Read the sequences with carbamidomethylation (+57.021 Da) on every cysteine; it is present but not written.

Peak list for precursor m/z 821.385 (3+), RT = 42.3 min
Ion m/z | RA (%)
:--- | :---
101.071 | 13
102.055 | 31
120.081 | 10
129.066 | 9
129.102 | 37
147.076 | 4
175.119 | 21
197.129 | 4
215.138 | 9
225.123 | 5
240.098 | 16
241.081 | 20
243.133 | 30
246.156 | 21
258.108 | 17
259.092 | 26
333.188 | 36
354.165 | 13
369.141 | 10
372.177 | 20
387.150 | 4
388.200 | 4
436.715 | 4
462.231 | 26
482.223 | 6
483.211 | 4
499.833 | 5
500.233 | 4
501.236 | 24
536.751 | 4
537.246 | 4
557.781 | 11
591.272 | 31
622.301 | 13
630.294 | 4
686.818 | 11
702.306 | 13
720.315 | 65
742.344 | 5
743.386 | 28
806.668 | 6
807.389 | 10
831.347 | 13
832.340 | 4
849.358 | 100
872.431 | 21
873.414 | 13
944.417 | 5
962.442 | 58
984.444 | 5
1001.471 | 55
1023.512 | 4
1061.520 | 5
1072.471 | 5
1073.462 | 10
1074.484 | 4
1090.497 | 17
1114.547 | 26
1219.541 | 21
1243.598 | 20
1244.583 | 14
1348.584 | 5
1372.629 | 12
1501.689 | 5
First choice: KMQQNIQ(deam)ELEEQLEEEESAR
ID confidence: fairly high
PTMs: deamidation on Q7
Molecular formula: C100H164N28O42S
Theoretical neutral mass: 2461.1279 Da
Residues whose order the peaks leave open: K1-Q3, Q4-I6
Peak assignments: 101.071 -> imm Q, 102.055 -> imm E, 175.119 -> y1, 215.138 -> internal IQ(deam)-CO, 240.098 -> internal EQ-H2O, 241.081 -> internal Q(deam)E-H2O, 243.133 -> internal IQ(deam), 246.156 -> y2, 258.108 -> internal EQ, 259.092 -> internal Q(deam)E, 333.188 -> y3, 354.165 -> internal IQ(deam)E-H2O, 369.141 -> internal EEQ-H2O, 372.177 -> internal IQ(deam)E, 387.150 -> internal EEQ, 388.200 -> b3, 436.715 -> b7^2, 462.231 -> y4, 500.233 -> internal LEEQ, 501.236 -> b8^2, 536.751 -> y9-H2O^2, 537.246 -> y9-NH3^2, 557.781 -> b9^2, 591.272 -> y5, 622.301 -> b10^2, 686.818 -> b11^2, 702.306 -> y6-H2O, 720.315 -> y6, 742.344 -> b12-NH3^2, 743.386 -> b6, 807.389 -> b13^2, 831.347 -> y7-H2O, 849.358 -> y7, 872.431 -> b7, 962.442 -> y8, 984.444 -> b8-NH3, 1001.471 -> b8, 1090.497 -> y9, 1114.547 -> b9, 1219.541 -> y10, 1243.598 -> b10, 1348.584 -> y11, 1372.629 -> b11

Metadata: The analysed material came from Homo sapiens. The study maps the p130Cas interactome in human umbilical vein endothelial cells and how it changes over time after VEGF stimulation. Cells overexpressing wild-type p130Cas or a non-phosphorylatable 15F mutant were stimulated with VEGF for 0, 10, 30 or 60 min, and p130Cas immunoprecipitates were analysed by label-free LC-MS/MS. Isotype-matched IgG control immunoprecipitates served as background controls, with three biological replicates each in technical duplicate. Sample details: strain: HUVEC; material: endothelial cell lysate immunoprecipitate; genotype: p130Cas 15F mutant overexpression; treatment: VEGF; time: 60 min; extract: p130Cas IP; method: nanoLC-MS/MS Q Exactive, label-free DDA. Digestion was done with trypsin. Fragmentation was carried out by HCD.